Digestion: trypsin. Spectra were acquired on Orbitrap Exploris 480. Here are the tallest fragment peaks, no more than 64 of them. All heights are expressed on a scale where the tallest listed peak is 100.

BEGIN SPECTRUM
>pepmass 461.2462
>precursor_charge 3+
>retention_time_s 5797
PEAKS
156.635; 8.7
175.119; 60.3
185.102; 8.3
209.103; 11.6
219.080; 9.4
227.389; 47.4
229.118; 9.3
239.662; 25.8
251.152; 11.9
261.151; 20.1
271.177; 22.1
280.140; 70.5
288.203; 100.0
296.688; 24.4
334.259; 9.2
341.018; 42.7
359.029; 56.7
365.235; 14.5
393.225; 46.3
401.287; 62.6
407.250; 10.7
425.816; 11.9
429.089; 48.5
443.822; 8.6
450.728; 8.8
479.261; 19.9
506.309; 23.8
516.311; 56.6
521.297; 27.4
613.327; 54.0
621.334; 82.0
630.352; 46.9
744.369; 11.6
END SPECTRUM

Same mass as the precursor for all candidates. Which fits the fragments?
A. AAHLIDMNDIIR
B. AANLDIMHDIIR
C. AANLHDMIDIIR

Candidate A. How many b and y ions does each candidate match? 9 for A, 4 for B and 4 for C.

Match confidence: near certain
Assigned peaks: y1 = 175.119, y2 = 288.203, y3 = 401.287, y4 = 516.311, y5 = 630.352, b3 = 280.140, b4 = 393.225, b5 = 506.309, b6 = 621.334, y2-NH3 = 271.177, y5-NH3 = 613.327, y6-NH3 = 744.369, int(AH) = 209.103, int(ID) = 229.118, int(HL) = 251.152, int(HLID) = 479.261